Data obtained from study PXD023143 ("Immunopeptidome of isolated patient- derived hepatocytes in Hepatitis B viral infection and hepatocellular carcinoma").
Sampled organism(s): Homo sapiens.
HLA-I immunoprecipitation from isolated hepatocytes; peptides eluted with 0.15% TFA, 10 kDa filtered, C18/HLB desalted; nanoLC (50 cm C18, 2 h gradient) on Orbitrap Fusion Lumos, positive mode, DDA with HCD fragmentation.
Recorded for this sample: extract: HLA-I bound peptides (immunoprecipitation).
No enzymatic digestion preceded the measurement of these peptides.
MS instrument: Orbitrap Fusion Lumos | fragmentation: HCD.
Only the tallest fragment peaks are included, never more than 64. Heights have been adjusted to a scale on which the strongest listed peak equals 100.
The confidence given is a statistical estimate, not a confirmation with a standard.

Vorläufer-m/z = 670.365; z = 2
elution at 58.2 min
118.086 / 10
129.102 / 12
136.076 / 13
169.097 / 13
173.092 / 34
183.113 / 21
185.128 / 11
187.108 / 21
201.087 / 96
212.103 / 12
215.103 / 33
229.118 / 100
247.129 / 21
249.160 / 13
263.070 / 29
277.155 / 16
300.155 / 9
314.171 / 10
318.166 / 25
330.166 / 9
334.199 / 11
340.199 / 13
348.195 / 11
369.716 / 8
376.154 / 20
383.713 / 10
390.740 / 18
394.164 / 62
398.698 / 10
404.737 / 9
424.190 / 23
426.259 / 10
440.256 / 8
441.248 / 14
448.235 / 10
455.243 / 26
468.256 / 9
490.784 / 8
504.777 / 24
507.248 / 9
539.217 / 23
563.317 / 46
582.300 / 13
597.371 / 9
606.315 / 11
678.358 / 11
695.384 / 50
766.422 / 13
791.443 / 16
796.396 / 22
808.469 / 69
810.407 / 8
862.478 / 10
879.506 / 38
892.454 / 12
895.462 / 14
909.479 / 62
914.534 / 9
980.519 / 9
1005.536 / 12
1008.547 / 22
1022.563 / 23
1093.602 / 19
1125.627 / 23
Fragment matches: 118.086 -> y1 | 187.108 -> a2 | 215.103 -> b2 | 229.118 -> y2-H2O | 247.129 -> y2 | 300.155 -> y3-H2O | 314.171 -> internal IAE | 318.166 -> y3 | 340.199 -> internal PNK | 398.698 -> b7(2+) | 455.243 -> b8(2+) | 468.256 -> internal PNKQ | 563.317 -> y10(2+) | 582.300 -> internal PNKQN | 695.384 -> internal PNKQNL | 796.396 -> b7 | 892.454 -> b8-NH3 | 909.479 -> b8 | 914.534 -> y8 | 1005.536 -> b9-NH3 | 1022.563 -> b9 | 1093.602 -> b10 | 1125.627 -> y10
Suggested sequence: VDPNKQNLIAEV
Reliability: secure
Chemical formula: C58H98N16O20 | Calculated mass: 1338.7143 Da | Bond coverage: 7 of 11 | Source protein: Carbamoyl-phosphate synthase [ammonia], mitochondrial (CPS1, P31327) | Organism: Homo sapiens